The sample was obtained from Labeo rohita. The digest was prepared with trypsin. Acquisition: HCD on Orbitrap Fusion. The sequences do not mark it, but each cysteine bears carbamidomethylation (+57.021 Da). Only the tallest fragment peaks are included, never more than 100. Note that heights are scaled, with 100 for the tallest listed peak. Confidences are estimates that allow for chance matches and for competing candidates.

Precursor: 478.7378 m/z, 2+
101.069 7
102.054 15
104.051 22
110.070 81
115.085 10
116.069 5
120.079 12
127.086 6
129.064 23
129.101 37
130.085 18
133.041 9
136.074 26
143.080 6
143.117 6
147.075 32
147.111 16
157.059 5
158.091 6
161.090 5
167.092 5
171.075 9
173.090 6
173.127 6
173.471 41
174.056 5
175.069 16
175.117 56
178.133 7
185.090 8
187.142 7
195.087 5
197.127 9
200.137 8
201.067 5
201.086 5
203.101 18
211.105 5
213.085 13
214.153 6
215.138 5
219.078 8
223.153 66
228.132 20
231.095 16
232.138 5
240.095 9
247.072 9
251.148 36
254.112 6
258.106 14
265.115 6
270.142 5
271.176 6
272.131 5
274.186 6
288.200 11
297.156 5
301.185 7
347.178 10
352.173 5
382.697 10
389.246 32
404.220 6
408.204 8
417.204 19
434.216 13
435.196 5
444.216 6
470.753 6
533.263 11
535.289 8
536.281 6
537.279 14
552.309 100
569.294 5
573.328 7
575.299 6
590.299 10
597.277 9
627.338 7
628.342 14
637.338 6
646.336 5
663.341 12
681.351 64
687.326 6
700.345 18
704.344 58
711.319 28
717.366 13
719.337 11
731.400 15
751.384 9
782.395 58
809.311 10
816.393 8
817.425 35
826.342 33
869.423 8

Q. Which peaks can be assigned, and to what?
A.
y1 +R	175.117
y2 +I	288.200
y3 +T	389.246
y4 +Y	552.309
y5 +E	681.351
y6 +T	782.395
y7 +S	869.423
b2 +SS	175.069
y1-17	158.091
y2-17	271.176
y5-18	663.341
y6-18^2+	382.697
b2-18	157.059
b3-18	258.106
a2	147.075
Imm-E	102.054
Imm-Y	136.074

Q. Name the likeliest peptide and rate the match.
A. SSTEYTIR (99%)
Probably co-isolated: MDNYCVR, charge 2, m/z 479.20; its peaks: b2 247.072, y2 274.186, y3 434.216, y4 597.277, y5 711.319, y6 826.342